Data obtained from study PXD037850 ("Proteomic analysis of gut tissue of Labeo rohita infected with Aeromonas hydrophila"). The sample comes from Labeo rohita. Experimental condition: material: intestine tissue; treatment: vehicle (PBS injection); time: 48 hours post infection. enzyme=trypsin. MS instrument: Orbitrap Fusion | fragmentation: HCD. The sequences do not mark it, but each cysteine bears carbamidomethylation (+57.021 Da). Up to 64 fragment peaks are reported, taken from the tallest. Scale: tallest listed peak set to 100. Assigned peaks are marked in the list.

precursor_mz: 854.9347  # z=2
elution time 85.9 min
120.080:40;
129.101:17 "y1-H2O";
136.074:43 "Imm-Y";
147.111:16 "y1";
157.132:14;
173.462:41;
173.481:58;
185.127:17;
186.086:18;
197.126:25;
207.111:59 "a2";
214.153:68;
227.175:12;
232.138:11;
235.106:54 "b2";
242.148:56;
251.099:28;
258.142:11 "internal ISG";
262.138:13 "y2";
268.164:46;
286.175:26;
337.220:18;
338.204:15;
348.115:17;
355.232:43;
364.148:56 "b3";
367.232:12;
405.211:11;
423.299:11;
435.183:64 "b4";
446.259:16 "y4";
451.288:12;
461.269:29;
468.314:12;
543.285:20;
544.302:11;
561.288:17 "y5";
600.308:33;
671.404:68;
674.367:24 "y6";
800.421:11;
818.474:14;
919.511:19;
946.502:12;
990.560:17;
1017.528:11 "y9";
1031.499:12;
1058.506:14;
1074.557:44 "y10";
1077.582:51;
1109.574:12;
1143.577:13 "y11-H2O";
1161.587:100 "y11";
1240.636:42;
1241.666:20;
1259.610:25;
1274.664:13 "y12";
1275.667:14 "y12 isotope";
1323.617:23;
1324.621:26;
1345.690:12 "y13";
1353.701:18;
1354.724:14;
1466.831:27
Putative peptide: AYEAISGTEILDAIDK
Match confidence: high, 99%
PTMs: none | Molecular formula: C75H121N17O28 | Error: -1.1 ppm | Share of listed intensity explained: 35% | Cleavages seen: 11 of 15 | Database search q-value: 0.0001 | From protein: Annexin (ROHU_003274, A0A498NVQ5) | Species: Labeo rohita | Measured neutral mass: 1707.855 Da
Probably co-isolated: QILLYSATFPISVQK, charge 2, m/z 854.49; its peaks: b2 242.15, b3 355.23, y4 461.27, b4 468.31, y6 671.40, y7 818.47, y8 919.51, y10 1077.58